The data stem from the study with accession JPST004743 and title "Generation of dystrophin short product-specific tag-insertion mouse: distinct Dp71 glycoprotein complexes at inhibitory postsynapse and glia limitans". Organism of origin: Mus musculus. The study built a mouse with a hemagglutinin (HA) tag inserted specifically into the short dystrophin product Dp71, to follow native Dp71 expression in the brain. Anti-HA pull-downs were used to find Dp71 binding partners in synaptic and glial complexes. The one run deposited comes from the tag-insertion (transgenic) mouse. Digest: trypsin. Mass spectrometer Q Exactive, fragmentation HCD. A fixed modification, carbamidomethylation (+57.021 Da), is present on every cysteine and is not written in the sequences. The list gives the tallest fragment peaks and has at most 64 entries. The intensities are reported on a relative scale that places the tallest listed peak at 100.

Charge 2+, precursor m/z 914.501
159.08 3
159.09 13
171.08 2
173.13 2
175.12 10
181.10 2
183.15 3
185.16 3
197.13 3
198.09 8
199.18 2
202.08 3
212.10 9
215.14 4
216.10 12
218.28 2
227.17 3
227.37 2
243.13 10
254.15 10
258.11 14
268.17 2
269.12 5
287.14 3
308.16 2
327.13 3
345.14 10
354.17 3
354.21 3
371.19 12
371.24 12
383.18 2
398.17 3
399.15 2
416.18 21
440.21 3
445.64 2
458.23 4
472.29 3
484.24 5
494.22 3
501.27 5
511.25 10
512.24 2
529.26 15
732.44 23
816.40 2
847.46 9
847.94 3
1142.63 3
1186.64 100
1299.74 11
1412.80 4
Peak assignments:
ion	m/z
y10	1186.64
y6	732.44
b4	416.18
b5	529.26
internal-QE	258.11
y3	371.24
internal-SQ	216.10
internal-QEL	371.19
y11	1299.74
internal-EL	243.13
b5-H2O	511.25
y1	175.12
internal-SQE	345.14
y7	847.46
internal-SQ-H2O	198.09
b3-H2O	269.12
a5	501.27
internal-SQEL	458.23
internal-IT	215.14
y12	1412.80
y3-NH3	354.21
internal-LI	227.17
y4	472.29
internal-SQE-H2O	327.13
b4-H2O	398.17
b2	159.08
b3	287.14
internal-PV	197.13
internal-LI-CO	199.18
b4-NH3	399.15
b5-NH3	512.24
What it could be: {"ASQELIPIEDFITPVR": "99%"}
Mods: none
Molecular formula: C83H134N20O26
Monoisotopic mass: 1826.9778 Da
Cleavages seen: 10 of 15
Protein's organism: Mus musculus
Measured neutral mass: 1826.987 Da
Order not shown by the fragments: A1-S2, P7-E9, F11-I12, P14-V15